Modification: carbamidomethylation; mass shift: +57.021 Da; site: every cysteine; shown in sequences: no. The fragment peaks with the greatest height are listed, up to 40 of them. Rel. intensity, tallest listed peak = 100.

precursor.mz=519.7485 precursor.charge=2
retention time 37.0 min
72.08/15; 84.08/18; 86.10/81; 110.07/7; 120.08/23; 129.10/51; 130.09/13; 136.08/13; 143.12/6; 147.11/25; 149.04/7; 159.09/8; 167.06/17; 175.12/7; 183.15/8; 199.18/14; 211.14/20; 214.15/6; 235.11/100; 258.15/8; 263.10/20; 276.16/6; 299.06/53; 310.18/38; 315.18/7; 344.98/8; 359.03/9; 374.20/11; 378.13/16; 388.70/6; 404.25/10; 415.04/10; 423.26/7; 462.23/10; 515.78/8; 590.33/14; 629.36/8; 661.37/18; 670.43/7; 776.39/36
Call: DFDAWKEK 0.99
Mods: none
Theoretical neutral mass: 1037.4818 Da
Bond coverage: 7 of 7
Species: Nasonia vitripennis
Observed mass: 1037.482 Da
Order taken from the database: none
Labelled peaks:
84.08 immonium K-NH3
120.08 immonium F
129.10 y1-H2O
130.09 y1-NH3
147.11 y1
159.09 immonium W
235.11 a2
258.15 y2-H2O
263.10 b2
276.16 y2
315.18 internal WK
378.13 b3
388.70 y6++
404.25 y3
462.23 y7++
590.33 y4
661.37 y5
776.39 y6

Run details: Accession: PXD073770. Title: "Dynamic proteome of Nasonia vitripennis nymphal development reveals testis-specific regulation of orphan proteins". Sample from Nasonia vitripennis. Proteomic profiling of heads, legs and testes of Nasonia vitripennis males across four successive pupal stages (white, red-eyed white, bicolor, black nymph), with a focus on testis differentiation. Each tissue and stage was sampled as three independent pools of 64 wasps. Proteolytic enzyme: trypsin. Spectra were acquired on Q Exactive HF.